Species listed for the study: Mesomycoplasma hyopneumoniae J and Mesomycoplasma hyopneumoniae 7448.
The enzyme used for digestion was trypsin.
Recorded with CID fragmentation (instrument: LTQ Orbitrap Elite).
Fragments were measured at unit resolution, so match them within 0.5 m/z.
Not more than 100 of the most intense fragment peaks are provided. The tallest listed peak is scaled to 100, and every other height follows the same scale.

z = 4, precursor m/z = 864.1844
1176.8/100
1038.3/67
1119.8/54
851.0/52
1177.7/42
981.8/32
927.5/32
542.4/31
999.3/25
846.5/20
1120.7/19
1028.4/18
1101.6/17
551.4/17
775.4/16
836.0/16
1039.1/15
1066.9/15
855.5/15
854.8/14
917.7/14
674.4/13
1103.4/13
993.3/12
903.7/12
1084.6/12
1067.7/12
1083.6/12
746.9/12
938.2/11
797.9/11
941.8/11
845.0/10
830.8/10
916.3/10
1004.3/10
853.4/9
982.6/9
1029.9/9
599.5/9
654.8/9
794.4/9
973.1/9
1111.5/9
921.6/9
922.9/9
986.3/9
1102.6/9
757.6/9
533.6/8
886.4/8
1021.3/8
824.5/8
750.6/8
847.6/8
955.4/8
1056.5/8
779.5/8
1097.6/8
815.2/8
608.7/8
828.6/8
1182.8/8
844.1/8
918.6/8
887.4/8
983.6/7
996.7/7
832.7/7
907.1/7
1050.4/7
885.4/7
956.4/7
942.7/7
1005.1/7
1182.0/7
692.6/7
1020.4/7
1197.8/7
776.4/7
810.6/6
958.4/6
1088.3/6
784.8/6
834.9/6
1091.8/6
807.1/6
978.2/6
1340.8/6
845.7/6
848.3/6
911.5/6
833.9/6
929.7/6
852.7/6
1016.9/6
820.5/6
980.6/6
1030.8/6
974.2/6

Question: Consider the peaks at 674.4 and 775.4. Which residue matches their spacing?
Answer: Gap 101.0: threonine (T), residue mass 101.0.

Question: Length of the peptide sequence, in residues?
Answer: It contains 29 residues.

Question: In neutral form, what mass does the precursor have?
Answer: That works out to 3452.708 Da: (m/z − 1.00728) × 4.

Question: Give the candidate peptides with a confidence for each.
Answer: FDQLRGQNEVEKFLEELYNPTQTSQSPQK, 95%

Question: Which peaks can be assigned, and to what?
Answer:
mz,ion
551.4,y10(2+)
674.4,y6
775.4,y7
776.4,y7 iso1
853.4,b14(2+)
886.4,y8-17
903.7,y8
917.7,b15(2+)
927.5,b23(3+)
981.8,b16(2+)
1038.3,b17(2+)
1083.6,y10-18
1101.6,y10
1102.6,y10 iso1
1119.8,b18(2+)
1176.8,b19(2+)

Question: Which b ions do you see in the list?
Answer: b14, b15, b16, b17, b18, b19 and b23.

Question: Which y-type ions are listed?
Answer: y6, y7, y8 and y10.